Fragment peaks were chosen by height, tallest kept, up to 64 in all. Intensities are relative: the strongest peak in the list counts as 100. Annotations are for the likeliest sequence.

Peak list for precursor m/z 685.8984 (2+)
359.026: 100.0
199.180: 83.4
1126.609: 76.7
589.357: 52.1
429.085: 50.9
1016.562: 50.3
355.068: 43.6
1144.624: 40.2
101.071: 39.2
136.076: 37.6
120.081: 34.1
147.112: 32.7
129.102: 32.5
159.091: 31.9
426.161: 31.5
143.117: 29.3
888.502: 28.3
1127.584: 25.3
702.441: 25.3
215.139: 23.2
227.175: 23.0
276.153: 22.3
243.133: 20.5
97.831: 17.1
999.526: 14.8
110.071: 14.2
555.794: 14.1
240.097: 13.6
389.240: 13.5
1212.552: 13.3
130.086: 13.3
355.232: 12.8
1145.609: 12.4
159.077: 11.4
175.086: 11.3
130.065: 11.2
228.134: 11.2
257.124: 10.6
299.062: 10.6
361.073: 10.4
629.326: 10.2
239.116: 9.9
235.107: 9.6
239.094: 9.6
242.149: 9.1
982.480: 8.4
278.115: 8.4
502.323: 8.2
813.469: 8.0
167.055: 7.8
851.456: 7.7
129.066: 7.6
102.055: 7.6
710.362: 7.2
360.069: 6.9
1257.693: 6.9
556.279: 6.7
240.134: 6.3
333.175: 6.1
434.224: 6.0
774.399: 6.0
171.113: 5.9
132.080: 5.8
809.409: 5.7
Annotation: {"199.180": "a2+", "1126.609": "y9-H2O+", "589.357": "y5+", "1016.562": "y8+", "1144.624": "y9+", "101.071": "imm(Q)", "147.112": "y1+", "129.102": "y1-H2O+", "888.502": "y7+", "1127.584": "y9-NH3+", "702.441": "y6+", "215.139": "internal-IE-CO", "227.175": "b2+", "276.153": "y2+", "243.133": "internal-IE", "999.526": "y8-NH3+", "389.240": "y3+", "130.086": "y1-NH3+", "355.232": "b3+", "257.124": "internal-QQ", "242.149": "internal-IQ", "502.323": "y4+", "851.456": "b7-H2O+", "102.055": "imm(E)", "1257.693": "y10+"}
Potential peptides:
* IIQQE[+57.0215]ISLIEK - high
Calculated monoisotopic mass: 1369.7817 Da
Precursor error: +0.4 ppm
Matched intensity: 51%
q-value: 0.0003
From protein: Dipeptidyl-peptidase (SAMN05444388_103407, A0A1M5LBB3)
Position in protein: 150-160
Species: Flavobacterium johnsoniae
Residues whose order the peaks leave open: none

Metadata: The analysed material came from Flavobacterium johnsoniae. Recorded for this sample: strain: CJ1827 (streptomycin-resistant derivative of ATCC 17061); material: cell lysate; medium: Casitone Yeast Extract (CYE); extract: anti-GFP co-immunoprecipitation after DSSO cross-linking. The protein sample was treated with trypsin for digestion. The instrument used was Q Exactive Plus. Fragments with a clear isotope pattern were recalculated as singly charged ions.